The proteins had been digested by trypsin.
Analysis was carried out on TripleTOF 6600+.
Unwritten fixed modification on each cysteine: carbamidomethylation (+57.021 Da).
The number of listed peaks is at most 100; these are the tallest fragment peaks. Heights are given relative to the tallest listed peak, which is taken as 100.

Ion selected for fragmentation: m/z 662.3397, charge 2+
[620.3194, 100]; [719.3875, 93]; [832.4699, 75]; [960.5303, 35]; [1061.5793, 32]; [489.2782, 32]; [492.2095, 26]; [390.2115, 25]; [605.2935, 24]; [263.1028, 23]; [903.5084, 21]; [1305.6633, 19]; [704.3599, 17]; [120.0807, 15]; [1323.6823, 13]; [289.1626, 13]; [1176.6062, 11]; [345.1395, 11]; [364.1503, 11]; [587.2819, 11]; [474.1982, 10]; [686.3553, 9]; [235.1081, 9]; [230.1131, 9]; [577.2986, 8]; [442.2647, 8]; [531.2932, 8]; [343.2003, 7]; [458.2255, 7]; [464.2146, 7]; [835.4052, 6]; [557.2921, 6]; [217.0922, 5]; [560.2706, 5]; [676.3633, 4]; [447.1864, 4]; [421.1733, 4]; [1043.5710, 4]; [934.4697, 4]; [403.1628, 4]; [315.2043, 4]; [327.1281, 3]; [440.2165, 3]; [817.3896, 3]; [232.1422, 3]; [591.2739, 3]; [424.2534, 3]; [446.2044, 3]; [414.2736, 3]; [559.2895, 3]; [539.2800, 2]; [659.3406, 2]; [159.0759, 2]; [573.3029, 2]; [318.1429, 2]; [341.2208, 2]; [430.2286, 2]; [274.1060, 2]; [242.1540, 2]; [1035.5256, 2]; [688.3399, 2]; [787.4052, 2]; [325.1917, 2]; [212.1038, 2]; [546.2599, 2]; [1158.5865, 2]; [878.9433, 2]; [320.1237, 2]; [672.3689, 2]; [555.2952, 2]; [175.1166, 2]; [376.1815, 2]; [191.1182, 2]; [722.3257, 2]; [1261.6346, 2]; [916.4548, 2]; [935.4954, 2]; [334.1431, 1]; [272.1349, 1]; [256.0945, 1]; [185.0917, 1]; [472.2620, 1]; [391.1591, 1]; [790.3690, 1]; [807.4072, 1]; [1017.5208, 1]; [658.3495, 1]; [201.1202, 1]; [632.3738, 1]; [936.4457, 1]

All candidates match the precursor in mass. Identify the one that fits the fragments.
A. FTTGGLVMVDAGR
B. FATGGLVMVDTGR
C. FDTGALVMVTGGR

Final answer: C, FDTGALVMVTGGR. b and y ions matched to peaks: 7 for A, 3 for B and 22 for C.

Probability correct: 99%
Fragment assignments: {"175.12": "y1", "232.14": "y2", "289.16": "y3", "390.21": "y4", "489.28": "y5", "620.32": "y6", "719.39": "y7", "832.47": "y8", "903.51": "y9", "960.53": "y10", "1061.58": "y11", "531.29": "y11^2+", "1176.61": "y12", "263.10": "b2", "364.15": "b3", "421.17": "b4", "492.21": "b5", "605.29": "b6", "704.36": "b7", "835.41": "b8", "934.47": "b9", "1035.53": "b10", "272.13": "y3-NH3", "1043.57": "y11-H2O", "1158.59": "y12-H2O", "403.16": "b4-H2O", "474.20": "b5-H2O", "587.28": "b6-H2O", "686.36": "b7-H2O", "817.39": "b8-H2O", "916.45": "b9-H2O", "235.11": "a2", "464.21": "a5", "577.30": "a6", "676.36": "a7", "807.41": "a8", "1323.68": "parent", "159.08": "internal TG", "212.10": "internal TGA-H2O", "230.11": "internal TGA", "256.09": "internal DTG-H2O", "274.11": "internal DTG", "341.22": "internal GALV", "343.20": "internal TGAL", "345.14": "internal DTGA", "120.08": "imm F"}